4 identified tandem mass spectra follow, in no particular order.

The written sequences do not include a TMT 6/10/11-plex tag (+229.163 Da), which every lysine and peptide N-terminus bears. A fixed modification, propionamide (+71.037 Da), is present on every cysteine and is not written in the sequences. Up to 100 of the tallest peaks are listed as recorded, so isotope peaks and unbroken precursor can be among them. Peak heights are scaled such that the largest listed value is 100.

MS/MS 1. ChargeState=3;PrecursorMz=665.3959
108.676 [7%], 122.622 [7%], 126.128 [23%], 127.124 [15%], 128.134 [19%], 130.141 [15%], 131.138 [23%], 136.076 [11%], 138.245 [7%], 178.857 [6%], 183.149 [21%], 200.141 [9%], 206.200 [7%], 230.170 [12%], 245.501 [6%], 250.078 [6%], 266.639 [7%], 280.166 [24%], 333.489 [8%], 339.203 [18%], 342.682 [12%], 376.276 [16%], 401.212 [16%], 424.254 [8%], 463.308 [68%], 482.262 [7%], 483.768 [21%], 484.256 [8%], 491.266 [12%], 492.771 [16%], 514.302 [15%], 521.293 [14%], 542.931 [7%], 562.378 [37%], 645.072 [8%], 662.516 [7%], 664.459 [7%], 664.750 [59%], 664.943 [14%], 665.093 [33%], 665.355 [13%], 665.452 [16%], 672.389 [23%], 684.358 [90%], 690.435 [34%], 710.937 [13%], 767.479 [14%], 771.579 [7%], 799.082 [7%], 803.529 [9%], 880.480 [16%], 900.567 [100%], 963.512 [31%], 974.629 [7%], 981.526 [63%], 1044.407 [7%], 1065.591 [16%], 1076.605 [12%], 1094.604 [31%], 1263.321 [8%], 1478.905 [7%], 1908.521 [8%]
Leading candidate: QYYPVTIPLQVSK
Reliability: 99%
Molecular formula: C89[13C]8H154N18[15N]2O24
Share of listed intensity explained: 55%
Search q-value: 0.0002
Fragment annotation: y1 +K 376.276 | y2 +S 463.308 | y3 +V 562.378 | y4 +Q 690.435 | y6 +PL 900.567 | b2 +QY 521.293 | b3 +Y 684.358 | b5 +PV 880.480 | b6 +T 981.526 | b7 +I 1094.604 | b6-H2O 963.512 | b7-H2O 1076.605 | PLQ internal 339.203 | imm(Y) 136.076 | whole tag 230.170 | reporter ion 126.128 | reporter ion 127.124 | reporter ion 128.134 | reporter ion 130.141 | reporter ion 131.138

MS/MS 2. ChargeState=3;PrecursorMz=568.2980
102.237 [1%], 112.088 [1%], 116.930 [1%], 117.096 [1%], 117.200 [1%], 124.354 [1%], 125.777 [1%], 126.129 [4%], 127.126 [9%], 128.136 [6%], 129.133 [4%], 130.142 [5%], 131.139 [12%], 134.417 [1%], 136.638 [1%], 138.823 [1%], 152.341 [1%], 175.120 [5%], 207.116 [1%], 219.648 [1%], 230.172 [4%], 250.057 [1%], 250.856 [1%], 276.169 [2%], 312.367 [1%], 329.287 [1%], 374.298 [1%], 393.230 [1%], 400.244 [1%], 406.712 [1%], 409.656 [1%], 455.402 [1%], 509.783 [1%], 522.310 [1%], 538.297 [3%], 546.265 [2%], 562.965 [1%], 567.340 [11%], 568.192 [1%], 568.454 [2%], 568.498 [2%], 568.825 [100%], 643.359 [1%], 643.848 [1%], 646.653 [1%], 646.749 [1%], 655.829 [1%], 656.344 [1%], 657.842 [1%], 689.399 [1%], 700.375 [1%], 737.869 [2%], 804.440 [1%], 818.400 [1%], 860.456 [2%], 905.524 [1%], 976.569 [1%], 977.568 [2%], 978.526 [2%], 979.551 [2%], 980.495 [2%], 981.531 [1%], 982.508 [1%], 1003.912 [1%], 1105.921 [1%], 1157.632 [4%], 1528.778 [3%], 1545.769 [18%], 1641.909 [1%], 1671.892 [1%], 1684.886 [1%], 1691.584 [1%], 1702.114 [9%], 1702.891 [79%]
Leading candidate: YYEKDQNER
Reliability: 90%
Molecular formula: C69[13C]8H117N17[15N]2O24
Share of listed intensity explained: 44%
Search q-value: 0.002
Fragment annotation: y1 +R 175.120 | y4 +QNE 546.265 | y6++ +KD 509.783 | y8++ +YE 655.829 | b5 1157.632 | b6++ +Q 643.359 | b7++ +N 700.375 | b8 +E 1528.778 | b2-H2O 538.297 | prec 1702.891 | imm(R-NH3) 112.088 | whole tag 230.172 | reporter ion 126.129 | reporter ion 127.126 | reporter ion 128.136 | reporter ion 129.133 | reporter ion 130.142 | reporter ion 131.139

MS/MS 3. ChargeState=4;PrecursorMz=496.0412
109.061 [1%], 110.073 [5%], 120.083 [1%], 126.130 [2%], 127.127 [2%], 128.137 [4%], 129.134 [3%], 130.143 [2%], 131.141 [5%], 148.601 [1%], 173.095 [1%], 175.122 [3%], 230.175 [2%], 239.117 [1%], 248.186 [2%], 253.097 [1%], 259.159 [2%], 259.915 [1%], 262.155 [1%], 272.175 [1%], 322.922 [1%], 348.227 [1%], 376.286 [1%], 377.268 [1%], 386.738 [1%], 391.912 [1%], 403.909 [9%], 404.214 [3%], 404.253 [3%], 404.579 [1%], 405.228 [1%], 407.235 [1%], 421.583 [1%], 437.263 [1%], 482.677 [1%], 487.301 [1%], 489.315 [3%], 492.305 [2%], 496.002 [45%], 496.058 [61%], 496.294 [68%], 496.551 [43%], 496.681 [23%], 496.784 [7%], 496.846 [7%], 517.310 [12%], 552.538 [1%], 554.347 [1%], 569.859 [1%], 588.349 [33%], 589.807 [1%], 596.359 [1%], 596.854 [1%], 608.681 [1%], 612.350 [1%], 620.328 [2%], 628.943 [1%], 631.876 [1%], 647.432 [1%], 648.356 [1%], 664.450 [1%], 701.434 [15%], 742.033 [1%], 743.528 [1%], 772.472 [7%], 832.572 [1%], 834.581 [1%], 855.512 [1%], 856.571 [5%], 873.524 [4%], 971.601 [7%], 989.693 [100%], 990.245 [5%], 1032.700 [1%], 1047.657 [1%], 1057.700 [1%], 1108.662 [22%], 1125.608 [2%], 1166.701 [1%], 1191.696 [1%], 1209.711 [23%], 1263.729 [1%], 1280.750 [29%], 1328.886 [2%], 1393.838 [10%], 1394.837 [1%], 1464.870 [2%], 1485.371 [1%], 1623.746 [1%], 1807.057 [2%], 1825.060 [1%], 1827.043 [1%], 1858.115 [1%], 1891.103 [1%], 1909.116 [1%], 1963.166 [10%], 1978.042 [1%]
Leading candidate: CLALATHDNPLKR
Reliability: 99%
Molecular formula: C81[13C]8H151N23[15N]2O23S
Share of listed intensity explained: 35%
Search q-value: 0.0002
Fragment annotation: y1 +R 175.122 | y5 856.571 | y6 +D 971.601 | y7 +H 1108.662 | y8 +T 1209.711 | y8+++ 403.909 | y9 +A 1280.750 | y10 +L 1393.838 | y11 +A 1464.870 | b2 +CL 517.310 | b3 +A 588.349 | b4 +L 701.434 | b5 +A 772.472 | b6 +T 873.524 | b8 +HD 1125.608 | b9++ +N 620.328 | b12 +PLK 1807.057 | y8-H2O 1191.696 | y8-H2O++ 596.359 | y9-NH3 1263.729 | y9-H2O++ 631.876 | b6-H2O 855.512 | a2 489.315 | AT internal 173.095 | TH internal 239.117 | HD internal 253.097 | imm(H) 110.073 | whole tag 230.175 | reporter ion 126.130 | reporter ion 127.127 | reporter ion 128.137 | reporter ion 129.134 | reporter ion 130.143 | reporter ion 131.141 | y10 iso1 1394.837

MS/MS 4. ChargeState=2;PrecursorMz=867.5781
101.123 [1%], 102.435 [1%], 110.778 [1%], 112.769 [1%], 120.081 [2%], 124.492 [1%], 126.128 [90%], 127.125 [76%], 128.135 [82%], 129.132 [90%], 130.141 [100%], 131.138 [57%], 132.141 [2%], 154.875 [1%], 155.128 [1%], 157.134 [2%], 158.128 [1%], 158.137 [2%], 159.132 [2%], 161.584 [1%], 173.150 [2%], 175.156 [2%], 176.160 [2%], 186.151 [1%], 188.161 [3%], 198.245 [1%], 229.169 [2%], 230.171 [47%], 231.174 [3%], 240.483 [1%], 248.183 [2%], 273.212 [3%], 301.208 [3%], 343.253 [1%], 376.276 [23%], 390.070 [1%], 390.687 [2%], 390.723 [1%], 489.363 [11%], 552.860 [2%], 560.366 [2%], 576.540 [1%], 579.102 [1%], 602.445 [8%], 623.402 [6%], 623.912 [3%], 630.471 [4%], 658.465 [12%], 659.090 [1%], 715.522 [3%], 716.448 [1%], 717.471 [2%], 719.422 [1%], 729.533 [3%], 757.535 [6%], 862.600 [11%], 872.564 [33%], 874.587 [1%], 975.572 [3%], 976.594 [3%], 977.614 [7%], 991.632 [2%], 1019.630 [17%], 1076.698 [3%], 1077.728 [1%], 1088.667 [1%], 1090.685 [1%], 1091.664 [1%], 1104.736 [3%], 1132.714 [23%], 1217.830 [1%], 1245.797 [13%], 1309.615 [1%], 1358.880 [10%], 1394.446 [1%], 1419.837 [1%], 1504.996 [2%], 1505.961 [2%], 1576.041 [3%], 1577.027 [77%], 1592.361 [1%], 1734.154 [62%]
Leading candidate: AKVDFILLK
Reliability: 99%
Molecular formula: C75[13C]12H147N14[15N]3O18
Share of listed intensity explained: 84%
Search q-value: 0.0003
Fragment annotation: y1 +K 376.276 | y2 +L 489.363 | y3 +L 602.445 | y4 +I 715.522 | y5 +F 862.600 | y6 +D 977.614 | y7 +V 1076.698 | y8++ +K 717.471 | b1 +A 301.208 | b2 +K 658.465 | b3 +V 757.535 | b4 +D 872.564 | b5 +F 1019.630 | b6 +I 1132.714 | b7 +L 1245.797 | b7++ 623.402 | b8 +L 1358.880 | a1 273.212 | a2 630.471 | a3 729.533 | a5 991.632 | prec 1734.154 | imm(F) 120.081 | whole tag 230.171 | reporter ion 126.128 | reporter ion 127.125 | reporter ion 128.135 | reporter ion 129.132 | reporter ion 130.141 | reporter ion 131.138 | reporter ion iso1 132.141 | whole tag iso1 231.174

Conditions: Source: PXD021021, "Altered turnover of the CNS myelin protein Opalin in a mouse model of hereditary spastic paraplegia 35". The origin of the sample is Mus musculus. The study asks how loss of fatty acid 2-hydroxylase (FA2H), the cause of spastic paraplegia 35, changes the protein make-up of central nervous system myelin. Brain myelin from wild-type and FA2H knockout mice aged 6, 13 and 17 months was compared by TMT-labelled quantitative proteomics. enzyme=trypsin. Instrument used: LTQ Orbitrap Velos. Fragments with a clear isotope pattern were recalculated as singly charged ions.